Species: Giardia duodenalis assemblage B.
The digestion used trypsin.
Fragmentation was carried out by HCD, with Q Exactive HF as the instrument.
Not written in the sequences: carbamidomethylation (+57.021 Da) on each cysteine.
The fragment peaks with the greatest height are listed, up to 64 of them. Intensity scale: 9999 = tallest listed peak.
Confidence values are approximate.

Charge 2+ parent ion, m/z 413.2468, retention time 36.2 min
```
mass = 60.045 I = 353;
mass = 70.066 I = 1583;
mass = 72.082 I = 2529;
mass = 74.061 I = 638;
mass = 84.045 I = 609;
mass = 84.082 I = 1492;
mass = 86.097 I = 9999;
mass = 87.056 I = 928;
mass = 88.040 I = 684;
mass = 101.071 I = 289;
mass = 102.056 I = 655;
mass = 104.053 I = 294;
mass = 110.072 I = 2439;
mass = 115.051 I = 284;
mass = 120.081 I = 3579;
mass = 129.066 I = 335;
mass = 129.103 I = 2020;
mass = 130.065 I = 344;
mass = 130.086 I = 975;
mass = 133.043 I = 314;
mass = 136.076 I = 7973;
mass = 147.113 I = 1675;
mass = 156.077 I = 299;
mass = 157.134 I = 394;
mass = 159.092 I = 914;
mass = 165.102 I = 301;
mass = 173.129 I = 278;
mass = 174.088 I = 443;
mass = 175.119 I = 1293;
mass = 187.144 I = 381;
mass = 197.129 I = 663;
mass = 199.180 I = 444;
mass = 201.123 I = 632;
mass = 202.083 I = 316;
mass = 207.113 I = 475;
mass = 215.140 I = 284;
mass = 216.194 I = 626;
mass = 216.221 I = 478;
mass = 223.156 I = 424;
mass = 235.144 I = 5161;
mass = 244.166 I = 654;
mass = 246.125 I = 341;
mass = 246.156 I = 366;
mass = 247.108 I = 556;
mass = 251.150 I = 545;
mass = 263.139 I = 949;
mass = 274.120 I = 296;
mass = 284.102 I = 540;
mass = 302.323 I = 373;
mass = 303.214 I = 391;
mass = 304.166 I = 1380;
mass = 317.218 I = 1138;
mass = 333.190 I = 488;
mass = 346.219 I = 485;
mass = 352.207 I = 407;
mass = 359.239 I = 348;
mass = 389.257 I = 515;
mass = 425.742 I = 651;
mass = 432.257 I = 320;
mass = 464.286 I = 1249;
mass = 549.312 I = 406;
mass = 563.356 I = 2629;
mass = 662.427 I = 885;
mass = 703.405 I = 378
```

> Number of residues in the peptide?
Peptide length = 7 residues.

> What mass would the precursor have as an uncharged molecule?
824.479 Da; that is (m/z − 1.00728) times 2.

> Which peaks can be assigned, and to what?
147.113 (y1), 317.218 (y3), 464.286 (y4), 563.356 (y5), 662.427 (y6), 263.139 (b2), 129.103 (y1-H2O), 130.086 (y1-NH3), 235.144 (a2), 304.166 (int VFG), 72.082 (imm. V), 84.082 (imm. K-NH3), 86.097 (imm. L/I), 120.081 (imm. F), 136.076 (imm. Y)

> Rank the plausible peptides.
YVVFGLK (prob. 99%)

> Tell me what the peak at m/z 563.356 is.
m/z 563.356 is labelled y5, which refers to the last 5 residues (VFGLK), charge 1+.

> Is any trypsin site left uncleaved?
It has none.